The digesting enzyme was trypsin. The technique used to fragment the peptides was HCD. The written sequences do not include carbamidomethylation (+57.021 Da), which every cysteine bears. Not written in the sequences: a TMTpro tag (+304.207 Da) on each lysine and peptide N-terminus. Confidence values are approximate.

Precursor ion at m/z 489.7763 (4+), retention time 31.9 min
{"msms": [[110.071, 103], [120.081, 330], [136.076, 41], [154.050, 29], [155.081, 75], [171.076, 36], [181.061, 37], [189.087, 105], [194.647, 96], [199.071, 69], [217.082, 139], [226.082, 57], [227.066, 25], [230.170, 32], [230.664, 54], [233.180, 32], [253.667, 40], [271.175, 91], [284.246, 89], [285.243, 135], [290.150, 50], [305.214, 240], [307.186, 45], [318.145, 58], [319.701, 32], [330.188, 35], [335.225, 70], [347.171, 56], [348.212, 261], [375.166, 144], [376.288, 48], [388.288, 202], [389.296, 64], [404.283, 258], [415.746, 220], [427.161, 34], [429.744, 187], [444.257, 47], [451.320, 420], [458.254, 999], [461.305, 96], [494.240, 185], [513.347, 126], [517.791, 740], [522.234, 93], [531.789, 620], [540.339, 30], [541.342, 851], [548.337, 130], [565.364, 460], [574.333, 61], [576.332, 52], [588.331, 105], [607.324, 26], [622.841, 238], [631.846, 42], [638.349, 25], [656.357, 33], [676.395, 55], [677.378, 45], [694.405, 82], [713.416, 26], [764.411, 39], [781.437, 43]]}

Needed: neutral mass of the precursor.
From (m/z − 1.00728) × 4 we get 1955.076 Da.

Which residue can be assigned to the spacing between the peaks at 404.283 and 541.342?
gap=137.059; residue=histidine (H); residue mass=137.059

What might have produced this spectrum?
1. VHPGYGFLSENK, probability 99%

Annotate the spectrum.
458.254 (b6(2+)); 541.342 (b2); 531.789 (b7(2+)); 565.364 (y2); 451.320 (y1); 120.081 (immonium F); 348.212 (b4(2+)); 404.283 (b1); 305.214 (whole tag); 622.841 (b9-H2O(2+)); 429.744 (b5(2+)); 375.166 (int. PGYG); 217.082 (int. SE); 548.337 (y2-NH3); 513.347 (a2); 189.087 (int. SE-CO); 588.331 (b8(2+)); 110.071 (immonium H); 522.234 (int. PGYGF); 271.175 (b2(2+)); 694.405 (y3); 155.081 (int. PG); 199.071 (int. SE-H2O); 318.145 (int. PGY); 676.395 (y3-H2O); 376.288 (a1); 677.378 (y3-NH3); 781.437 (y4); 631.846 (b9(2+)); 136.076 (immonium Y); 764.411 (y4-NH3); 319.701 (b3(2+))

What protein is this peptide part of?
Propionyl-CoA carboxylase alpha chain, mitochondrial (Pcca, Q91ZA3), residues 135 to 146.

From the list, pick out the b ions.
b1, b2, b3, b4, b5, b6, b7, b8 and b9.

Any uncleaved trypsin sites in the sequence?
The peptide contains none.